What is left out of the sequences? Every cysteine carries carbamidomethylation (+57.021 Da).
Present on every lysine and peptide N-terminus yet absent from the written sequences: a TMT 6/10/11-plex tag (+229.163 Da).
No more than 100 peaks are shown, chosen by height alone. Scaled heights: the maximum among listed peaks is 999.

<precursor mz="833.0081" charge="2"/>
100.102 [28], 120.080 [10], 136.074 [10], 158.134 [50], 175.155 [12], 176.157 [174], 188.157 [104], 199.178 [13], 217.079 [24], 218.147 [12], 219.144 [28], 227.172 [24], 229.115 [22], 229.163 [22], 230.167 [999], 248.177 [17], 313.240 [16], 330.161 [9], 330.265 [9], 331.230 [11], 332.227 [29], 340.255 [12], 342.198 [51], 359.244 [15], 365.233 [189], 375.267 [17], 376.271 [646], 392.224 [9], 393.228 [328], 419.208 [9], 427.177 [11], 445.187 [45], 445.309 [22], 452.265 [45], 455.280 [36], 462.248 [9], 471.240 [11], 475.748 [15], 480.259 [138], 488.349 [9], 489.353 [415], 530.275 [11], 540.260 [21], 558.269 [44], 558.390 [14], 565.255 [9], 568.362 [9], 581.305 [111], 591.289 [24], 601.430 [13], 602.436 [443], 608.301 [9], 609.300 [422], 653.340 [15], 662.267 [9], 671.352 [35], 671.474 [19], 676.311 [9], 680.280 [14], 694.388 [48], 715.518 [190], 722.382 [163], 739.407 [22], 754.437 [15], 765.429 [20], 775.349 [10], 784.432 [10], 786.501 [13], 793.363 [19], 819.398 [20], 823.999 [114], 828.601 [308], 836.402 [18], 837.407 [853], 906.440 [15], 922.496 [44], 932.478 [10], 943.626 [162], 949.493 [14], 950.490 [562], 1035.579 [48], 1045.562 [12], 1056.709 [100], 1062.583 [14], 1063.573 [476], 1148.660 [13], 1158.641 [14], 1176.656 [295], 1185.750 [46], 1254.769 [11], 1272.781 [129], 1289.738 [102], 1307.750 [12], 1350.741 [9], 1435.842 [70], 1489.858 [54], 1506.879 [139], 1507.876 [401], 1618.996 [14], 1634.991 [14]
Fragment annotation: 376.271 [y(1)]; 489.353 [y(2)]; 602.436 [y(3)]; 715.518 [y(4)]; 828.601 [y(5)]; 943.626 [y(6)]; 1056.709 [y(7)]; 1185.750 [y(8)]; 1272.781 [y(9)]; 393.228 [b(1)]; 480.259 [b(2)]; 609.300 [b(3)]; 722.382 [b(4)]; 837.407 [b(5)]; 950.490 [b(6)]; 1063.573 [b(7)]; 1176.656 [b(8)]; 1289.738 [b(9)]; 359.244 [y(1)-NH3]; 1254.769 [y(9)-H2O]; 462.248 [b(2)-H2O]; 591.289 [b(3)-H2O]; 819.398 [b(5)-H2O]; 932.478 [b(6)-H2O]; 1045.562 [b(7)-H2O]; 1158.641 [b(8)-H2O]; 365.233 [a(1)]; 452.265 [a(2)]; 581.305 [a(3)]; 694.388 [a(4)]; 922.496 [a(6)]; 1035.579 [a(7)]; 1148.660 [a(8)]; 823.999 [precursor-H2O++]; 199.178 [int. LI-CO]; 217.079 [int. SE]; 227.172 [int. LI]; 229.115 [int. ID]; 330.161 [int. SEI]; 340.255 [int. LIL]; 342.198 [int. IDL]; 445.187 [int. SEID]; 455.280 [int. IDLI]; 471.240 [int. EIDL]; 136.074 [Imm-Y]; 230.167 [whole tag]
Proposed sequence: YSEIDLILLK
P(correct): 99%
Modifications: only the fixed ones | Share of listed intensity explained: 82% | Cleavages seen: 9 of 9 | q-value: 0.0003 | Taxon: Nematostella vectensis | Precursor neutral mass: 1664.002 Da | Residues the ladder does not order: none

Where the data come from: Taxon: Nematostella vectensis. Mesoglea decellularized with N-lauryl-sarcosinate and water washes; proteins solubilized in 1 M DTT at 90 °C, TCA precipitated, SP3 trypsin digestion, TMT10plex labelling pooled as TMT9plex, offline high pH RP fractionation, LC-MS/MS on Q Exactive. Sample details: material: decellularized mesoglea (extracellular matrix). Digestion: trypsin. MS instrument: Q Exactive.